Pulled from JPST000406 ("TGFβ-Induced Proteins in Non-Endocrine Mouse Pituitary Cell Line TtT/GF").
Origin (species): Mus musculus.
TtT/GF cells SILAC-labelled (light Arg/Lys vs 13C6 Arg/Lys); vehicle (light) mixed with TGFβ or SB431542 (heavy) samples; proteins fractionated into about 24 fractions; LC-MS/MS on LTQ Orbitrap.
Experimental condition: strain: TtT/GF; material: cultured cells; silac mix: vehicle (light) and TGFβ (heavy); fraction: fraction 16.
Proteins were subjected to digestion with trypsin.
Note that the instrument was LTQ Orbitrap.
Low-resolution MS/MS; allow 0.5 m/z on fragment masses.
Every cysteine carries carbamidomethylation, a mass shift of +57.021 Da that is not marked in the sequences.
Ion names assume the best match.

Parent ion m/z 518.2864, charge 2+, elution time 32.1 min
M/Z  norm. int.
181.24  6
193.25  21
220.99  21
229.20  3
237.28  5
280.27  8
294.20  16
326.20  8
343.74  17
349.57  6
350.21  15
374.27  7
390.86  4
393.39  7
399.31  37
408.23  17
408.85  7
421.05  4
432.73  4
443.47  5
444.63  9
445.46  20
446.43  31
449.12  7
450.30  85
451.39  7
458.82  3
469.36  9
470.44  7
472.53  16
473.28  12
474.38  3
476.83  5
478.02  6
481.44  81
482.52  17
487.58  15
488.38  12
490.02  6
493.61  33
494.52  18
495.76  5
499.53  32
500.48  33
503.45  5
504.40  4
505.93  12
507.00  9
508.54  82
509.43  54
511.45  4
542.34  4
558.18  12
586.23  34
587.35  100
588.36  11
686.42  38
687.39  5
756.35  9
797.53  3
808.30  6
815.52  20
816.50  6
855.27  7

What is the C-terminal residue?
Arginine, symbol R.

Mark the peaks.
  181.24 y1+
  220.99 b2+
  280.27 y2+
  294.20 y5++
  343.74 y6++
  350.21 b3+
  393.39 y3+
  408.23 y7++
  449.12 b4+
  450.30 y4+
  451.39 y4+ isotope
  586.23 b5+
  587.35 y5+
  588.36 y5+ isotope
  686.42 y6+
  687.39 y6+ isotope
  756.35 b7+
  797.53 y7-H2O+
  815.52 y7+
  816.50 y7+ isotope

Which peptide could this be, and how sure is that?
GYEVHGIVR(+6)
Assignment confidence: high